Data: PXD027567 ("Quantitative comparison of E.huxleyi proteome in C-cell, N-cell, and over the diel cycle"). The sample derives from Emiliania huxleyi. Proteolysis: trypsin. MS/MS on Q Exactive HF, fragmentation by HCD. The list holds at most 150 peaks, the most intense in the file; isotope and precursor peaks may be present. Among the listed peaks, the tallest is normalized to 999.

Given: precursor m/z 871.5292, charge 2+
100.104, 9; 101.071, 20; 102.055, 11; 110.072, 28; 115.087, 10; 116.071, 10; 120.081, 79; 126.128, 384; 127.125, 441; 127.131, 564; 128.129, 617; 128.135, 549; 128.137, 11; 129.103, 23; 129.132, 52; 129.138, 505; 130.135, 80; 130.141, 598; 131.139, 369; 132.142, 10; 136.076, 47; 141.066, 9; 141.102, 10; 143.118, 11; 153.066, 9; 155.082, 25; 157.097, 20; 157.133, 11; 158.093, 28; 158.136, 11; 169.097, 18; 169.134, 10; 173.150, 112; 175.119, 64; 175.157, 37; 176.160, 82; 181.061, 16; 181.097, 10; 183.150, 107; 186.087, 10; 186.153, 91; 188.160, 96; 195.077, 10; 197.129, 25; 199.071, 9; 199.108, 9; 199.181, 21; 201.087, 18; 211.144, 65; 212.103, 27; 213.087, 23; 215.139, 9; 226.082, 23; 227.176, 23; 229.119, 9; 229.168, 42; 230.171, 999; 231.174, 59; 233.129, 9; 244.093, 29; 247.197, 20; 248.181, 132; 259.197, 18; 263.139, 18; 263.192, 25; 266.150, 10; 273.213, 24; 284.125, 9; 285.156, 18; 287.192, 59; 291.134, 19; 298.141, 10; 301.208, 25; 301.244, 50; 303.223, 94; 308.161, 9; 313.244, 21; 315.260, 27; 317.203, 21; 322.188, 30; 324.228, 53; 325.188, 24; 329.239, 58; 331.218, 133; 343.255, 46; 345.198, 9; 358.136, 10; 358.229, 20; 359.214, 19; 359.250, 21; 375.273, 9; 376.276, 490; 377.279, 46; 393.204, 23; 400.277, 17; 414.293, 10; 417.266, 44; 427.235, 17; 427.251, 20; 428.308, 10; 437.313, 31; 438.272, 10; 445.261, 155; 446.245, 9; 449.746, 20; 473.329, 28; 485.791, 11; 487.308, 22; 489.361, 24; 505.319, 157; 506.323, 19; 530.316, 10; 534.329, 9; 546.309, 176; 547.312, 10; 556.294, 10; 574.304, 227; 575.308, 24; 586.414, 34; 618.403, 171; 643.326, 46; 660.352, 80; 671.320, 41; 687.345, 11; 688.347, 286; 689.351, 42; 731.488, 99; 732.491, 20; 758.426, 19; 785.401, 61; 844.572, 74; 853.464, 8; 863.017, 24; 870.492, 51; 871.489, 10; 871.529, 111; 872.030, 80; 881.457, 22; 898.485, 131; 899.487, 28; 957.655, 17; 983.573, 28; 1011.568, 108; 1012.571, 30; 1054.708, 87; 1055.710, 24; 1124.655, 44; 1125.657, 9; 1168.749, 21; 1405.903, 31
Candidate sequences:
- [+229.1629]-TNENPILLLEK[+229.1629]	0.99
PTMs: a TMT 6/10/11-plex tag on the N-terminus and a TMT 6/10/11-plex tag on K11
Formula: C73[13C]8H138N16[15N]2O23
Precursor mass error: +2.7 ppm
Bond coverage: 10 of 10
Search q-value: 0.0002
Protein: Small ribosomal subunit protein uS7c (rps7, Q4G343)
Location: 54-64
Precursor neutral mass: 1741.044 Da
Order taken from the database: none
Explained peaks:
ion	m/z
immonium E	102.055
reporter ion	126.128
reporter ion	127.125
reporter ion	127.131
reporter ion	128.129
reporter ion	128.135
reporter ion	128.137
reporter ion	129.132
reporter ion	129.138
reporter ion	130.135
reporter ion	130.141
reporter ion	131.139
reporter ion isotope	132.142
int. PI-CO	183.150
int. IL-CO	199.181
int. PI	211.144
int. NP	212.103
int. NE-H2O	226.082
int. IL	227.176
whole tag	230.171
whole tag isotope	231.174
int. NE	244.093
a1	303.223
int. PIL	324.228
int. NPI	325.188
b1	331.218
int. NEN	358.136
y1-NH3	359.250
y1	376.276
y1 isotope	377.279
a2	417.266
b2-H2O	427.251
int. PILL	437.313
int. NPIL	438.272
b2	445.261
y2-H2O	487.308
y2	505.319
y2 isotope	506.323
a3	546.309
a3 isotope	547.312
b3-H2O	556.294
b3	574.304
b3 isotope	575.308
y3	618.403
a4	660.352
b4-NH3	671.320
b4	688.347
b4 isotope	689.351
y4	731.488
y4 isotope	732.491
b5	785.401
y5	844.572
p-NH3^2	863.017
a6	870.492
a6 isotope	871.489
p^2	871.529
p^2 isotope	872.030
b6-NH3	881.457
b6	898.485
b6 isotope	899.487
y6	957.655
a7	983.573
b7	1011.568
b7 isotope	1012.571
y7	1054.708
y7 isotope	1055.710
b8	1124.655
b8 isotope	1125.657
y8	1168.749